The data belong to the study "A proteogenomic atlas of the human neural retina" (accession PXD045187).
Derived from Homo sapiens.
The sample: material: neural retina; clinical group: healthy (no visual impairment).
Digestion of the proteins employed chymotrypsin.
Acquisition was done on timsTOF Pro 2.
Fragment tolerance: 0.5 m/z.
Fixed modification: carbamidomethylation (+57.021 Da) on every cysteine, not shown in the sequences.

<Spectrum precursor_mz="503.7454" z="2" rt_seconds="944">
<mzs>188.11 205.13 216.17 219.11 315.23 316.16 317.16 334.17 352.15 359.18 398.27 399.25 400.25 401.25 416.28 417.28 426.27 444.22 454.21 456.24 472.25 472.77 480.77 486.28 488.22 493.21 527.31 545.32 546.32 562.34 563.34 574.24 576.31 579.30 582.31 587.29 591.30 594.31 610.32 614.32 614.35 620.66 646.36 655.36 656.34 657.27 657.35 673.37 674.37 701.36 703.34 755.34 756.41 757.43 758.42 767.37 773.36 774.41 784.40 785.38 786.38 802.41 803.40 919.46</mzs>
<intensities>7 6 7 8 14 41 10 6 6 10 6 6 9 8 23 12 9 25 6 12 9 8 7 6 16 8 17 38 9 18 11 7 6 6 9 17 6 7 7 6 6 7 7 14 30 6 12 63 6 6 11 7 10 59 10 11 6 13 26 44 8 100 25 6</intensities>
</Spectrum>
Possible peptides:
1. SKVTEQEW [very high]
PTMs: none | Monoisotopic mass: 1005.4767 Da | Explained intensity: 59% | Backbone bonds with an ion: 7 of 7 | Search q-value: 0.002 | Protein: Clathrin light chain B (CLTB, P09497) | Position in protein: 121-128 | Observed mass: 1005.476 Da | Specificity: one end was not made by the enzyme
Annotated peaks: 802.41 -> b7; 673.37 -> b6; 785.38 -> b7-NH3; 316.16 -> y2-H2O; 545.32 -> b5; 656.34 -> b6-NH3; 784.40 -> b7-H2O; 803.40 -> b7+i; 444.22 -> y3-H2O; 416.28 -> b4; 527.31 -> b5-H2O; 315.23 -> b3; 655.36 -> b6-H2O; 774.41 -> a7 or y6-NH3; 546.32 -> b5+i; 786.38 -> b7-NH3+i; 574.24 -> y4-NH3; 216.17 -> b2; 399.25 -> b4-NH3; 657.27 -> b6-NH3+i; 919.46 -> y7; 334.17 -> y2; 773.36 -> y6-H2O; 205.13 -> y1; 398.27 -> b4-H2O; 591.30 -> y4